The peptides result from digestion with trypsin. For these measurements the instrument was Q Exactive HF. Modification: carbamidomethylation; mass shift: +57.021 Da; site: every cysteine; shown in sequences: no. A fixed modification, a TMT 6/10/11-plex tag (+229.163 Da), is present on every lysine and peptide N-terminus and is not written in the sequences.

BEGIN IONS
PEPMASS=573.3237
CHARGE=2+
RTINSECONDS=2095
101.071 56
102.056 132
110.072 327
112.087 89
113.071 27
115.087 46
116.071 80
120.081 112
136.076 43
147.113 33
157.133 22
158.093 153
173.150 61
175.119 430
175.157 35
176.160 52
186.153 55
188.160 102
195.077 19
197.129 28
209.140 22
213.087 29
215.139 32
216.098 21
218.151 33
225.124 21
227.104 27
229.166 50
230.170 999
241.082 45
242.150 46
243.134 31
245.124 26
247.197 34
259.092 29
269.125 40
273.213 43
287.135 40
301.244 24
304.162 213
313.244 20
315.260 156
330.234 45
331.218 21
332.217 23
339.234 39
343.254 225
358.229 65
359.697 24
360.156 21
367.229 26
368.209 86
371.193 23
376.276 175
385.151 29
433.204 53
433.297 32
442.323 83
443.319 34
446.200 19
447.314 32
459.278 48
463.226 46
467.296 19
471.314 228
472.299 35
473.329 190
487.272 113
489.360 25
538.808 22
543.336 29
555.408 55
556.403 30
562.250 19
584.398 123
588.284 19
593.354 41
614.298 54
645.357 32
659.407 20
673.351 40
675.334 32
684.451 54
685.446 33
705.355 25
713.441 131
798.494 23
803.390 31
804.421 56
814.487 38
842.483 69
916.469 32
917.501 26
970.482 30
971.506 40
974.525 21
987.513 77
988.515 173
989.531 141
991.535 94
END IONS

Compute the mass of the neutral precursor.
Taking the proton mass 1.00728 off the m/z and then multiplying by 2 gives 1144.633 Da.

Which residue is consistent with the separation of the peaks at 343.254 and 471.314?
Between the peaks lies a gap of 128.060, matching glutamine (Q), for which the residue mass is 128.059.

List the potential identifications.
LQLEEER
Estimated probability: 98%

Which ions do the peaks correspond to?
230.170: intact tag | 175.119: y1 | 471.314: b2 | 343.254: b1 | 304.162: y2 | 315.260: a1 | 158.093: y1-17 | 102.056: E immonium | 713.441: b4 | 584.398: b3 | 112.087: R-17 immonium | 842.483: b5 | 101.071: Q immonium | 433.204: y3 | 287.135: y2-17 | 814.487: a5 | 443.319: a2 | 685.446: a4 | 675.334: y5 | 803.390: y6 | 556.403: a3 | 371.193: internal QLE | 562.250: y4